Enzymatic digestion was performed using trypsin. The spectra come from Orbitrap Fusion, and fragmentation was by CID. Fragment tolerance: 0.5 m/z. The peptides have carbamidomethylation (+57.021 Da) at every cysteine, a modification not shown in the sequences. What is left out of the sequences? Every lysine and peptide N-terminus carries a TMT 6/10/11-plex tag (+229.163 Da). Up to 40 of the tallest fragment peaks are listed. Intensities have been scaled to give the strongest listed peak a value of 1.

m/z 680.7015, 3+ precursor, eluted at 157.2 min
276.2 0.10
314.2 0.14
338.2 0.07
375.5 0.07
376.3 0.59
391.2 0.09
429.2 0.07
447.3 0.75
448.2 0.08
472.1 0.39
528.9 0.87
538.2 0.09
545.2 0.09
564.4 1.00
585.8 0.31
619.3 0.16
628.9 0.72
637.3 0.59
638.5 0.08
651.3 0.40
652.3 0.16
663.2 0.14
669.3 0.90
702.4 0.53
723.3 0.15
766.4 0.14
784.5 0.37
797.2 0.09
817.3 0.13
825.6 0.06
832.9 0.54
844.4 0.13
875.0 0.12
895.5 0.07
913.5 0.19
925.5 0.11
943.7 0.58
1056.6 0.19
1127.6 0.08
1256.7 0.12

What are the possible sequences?
1. EADMPAVLAEFW(+3.99)AK, 90%

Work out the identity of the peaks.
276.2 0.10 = none
314.2 0.14 = none
338.2 0.07 = none
375.5 0.07 = none
376.3 0.59 = y1+
391.2 0.09 = none
429.2 0.07 = none
447.3 0.75 = y2+
448.2 0.08 = y2+ M+1
472.1 0.39 = b7++
528.9 0.87 = b8++
538.2 0.09 = none
545.2 0.09 = b3+
564.4 1.00 = b9++
585.8 0.31 = none
619.3 0.16 = y3-H2O+
628.9 0.72 = b10++
637.3 0.59 = y3+
638.5 0.08 = y3+ M+1
651.3 0.40 = none
652.3 0.16 = none
663.2 0.14 = none
669.3 0.90 = none
702.4 0.53 = b11++
723.3 0.15 = none
766.4 0.14 = y4-H2O+
784.5 0.37 = y4+
797.2 0.09 = y12-H2O++ or b12++
817.3 0.13 = none
825.6 0.06 = none
832.9 0.54 = b13++
844.4 0.13 = b6+
875.0 0.12 = none
895.5 0.07 = y5-H2O+
913.5 0.19 = y5+
925.5 0.11 = b7-H2O+
943.7 0.58 = none
1056.6 0.19 = b8+
1127.6 0.08 = b9+
1256.7 0.12 = b10+

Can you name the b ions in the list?
b3, b6, b7, b8, b9, b10, b11 and b13.

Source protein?
DNA helicase (PAPYR_5678, A0ABQ8ULA4), residues 1189 to 1202.

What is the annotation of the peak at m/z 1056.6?
m/z 1056.6 is b8+: the first 8 residues (EADMPAVL), charge 1+.